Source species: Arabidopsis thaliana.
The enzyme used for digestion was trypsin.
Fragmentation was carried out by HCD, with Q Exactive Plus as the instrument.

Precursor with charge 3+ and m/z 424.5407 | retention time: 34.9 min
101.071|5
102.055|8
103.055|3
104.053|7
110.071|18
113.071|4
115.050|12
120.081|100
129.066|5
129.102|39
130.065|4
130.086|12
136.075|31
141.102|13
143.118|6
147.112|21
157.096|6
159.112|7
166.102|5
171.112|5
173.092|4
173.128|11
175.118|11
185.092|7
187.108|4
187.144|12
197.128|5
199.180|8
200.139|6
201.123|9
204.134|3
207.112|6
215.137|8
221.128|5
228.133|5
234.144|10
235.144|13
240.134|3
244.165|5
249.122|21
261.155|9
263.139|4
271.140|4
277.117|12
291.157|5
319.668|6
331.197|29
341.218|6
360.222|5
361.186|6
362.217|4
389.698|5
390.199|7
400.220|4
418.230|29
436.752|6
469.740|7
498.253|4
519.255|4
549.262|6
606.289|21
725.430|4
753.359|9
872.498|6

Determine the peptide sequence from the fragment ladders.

The neutral mass is 1270.600 Da for the 3+ precursor at m/z 424.5407.

y ladder from the C-terminus, baseline water + proton = 19.018:
y1 147.112: +128.094 = K
y2 234.144: +87.032 = S
y3 331.197: +97.053 = P
y4 418.230: +87.033 = S
y6 606.289: +188.059 = a gap (could be G + M, in either order)
y7 753.359: +147.070 = F
From the last y ion up to MH+: 518.25 = an open gap

Take a proton (1.007) as the start and read the b series from the N-terminus:
b2 277.117: +276.110 = a gap (could be E + F, in either order)
b(n) 519.255: +242.138 = a gap (could be E + L/I, or K + N, in either order)

Sequence with mass gaps: <276.110><242.138>F<188.059>SPSK.

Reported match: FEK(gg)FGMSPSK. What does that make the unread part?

276.110 Da is FE, whose residues add up to 276.111.
242.138 Da is K(gg), whose residues add up to 242.138.
188.059 Da is GM, whose residues add up to 188.062.
Peptide mass: 1270.602 Da (calculated).

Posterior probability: 99%
Interpreted peaks: {"102.06": "imm(E)", "104.05": "imm(M)", "120.08": "imm(F)", "129.10": "y1-H2O", "130.09": "y1-NH3", "147.11": "y1", "157.10": "y3-H2O(2+)", "166.10": "y3(2+)", "185.09": "int SP", "234.14": "y2", "249.12": "a2", "277.12": "b2", "331.20": "y3", "400.22": "y4-H2O", "418.23": "y4", "498.25": "y8(2+)", "519.26": "b3", "606.29": "y6", "753.36": "y7"}